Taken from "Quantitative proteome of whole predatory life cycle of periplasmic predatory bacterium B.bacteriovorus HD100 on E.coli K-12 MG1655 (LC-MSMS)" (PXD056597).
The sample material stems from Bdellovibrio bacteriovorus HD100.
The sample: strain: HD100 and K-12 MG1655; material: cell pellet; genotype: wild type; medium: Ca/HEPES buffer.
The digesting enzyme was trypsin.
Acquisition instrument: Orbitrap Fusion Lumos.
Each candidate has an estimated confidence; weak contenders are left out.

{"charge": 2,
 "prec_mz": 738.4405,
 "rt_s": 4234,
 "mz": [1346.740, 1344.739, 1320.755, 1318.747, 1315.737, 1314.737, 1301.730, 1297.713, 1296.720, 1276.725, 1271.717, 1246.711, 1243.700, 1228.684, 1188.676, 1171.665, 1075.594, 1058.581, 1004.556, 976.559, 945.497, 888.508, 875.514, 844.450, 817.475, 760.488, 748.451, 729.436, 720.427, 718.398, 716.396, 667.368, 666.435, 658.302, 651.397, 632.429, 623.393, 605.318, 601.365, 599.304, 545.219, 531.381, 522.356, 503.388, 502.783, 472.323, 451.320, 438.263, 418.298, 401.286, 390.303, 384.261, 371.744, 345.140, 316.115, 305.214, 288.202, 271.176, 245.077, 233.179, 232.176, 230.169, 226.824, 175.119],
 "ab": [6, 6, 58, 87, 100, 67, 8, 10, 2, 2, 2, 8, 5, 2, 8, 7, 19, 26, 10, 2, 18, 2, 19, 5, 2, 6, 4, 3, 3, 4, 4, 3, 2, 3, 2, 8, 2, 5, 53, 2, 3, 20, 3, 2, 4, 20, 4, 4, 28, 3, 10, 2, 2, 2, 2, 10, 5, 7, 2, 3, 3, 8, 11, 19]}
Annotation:
y1 +R: 175.119
y2 +L: 288.202
y3 +I: 401.286
y4 +A: 472.323
y5 +E: 601.365
y6 +D: 716.396
y7 +Q: 844.450
y8 +T: 945.497
y9 +I: 1058.581
b1 +[TMTpro]-L: 418.298
b2 +I: 531.381
b3 +T: 632.429
b4 +Q: 760.488
b5 +D: 875.514
b6 +E: 1004.556
b7 +A: 1075.594
b8 +I: 1188.676
y2-NH3: 271.176
y3-NH3: 384.261
a1: 390.303
a2: 503.388
a6: 976.559
p-H2O 2+: 729.436
internal DEA: 316.115
internal TQD: 345.140
whole tag: 305.214
Interpretation: [TMTpro]-LITQDEAILR, confident
Mods: a TMTpro tag on the N-terminus; Elemental formula: C59[13C]7H115N15[15N]2O20; Theoretical neutral mass: 1474.8680 Da; Bond coverage: 9 of 9; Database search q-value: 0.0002; Protein: Pyruvate, phosphate dikinase (ppdK, Q6MNT6); Measured neutral mass: 1474.866 Da; Order not shown by the fragments: none
Probable co-eluting peptide: [TMTpro]-DNAIVAPSVTLNTATVTNNPEAK[TMTpro] [z=4] - y1 451.320, y2 522.356, b3 605.318, y3 651.397, y4 748.451, b5 817.475, b6 888.508, b9 1171.665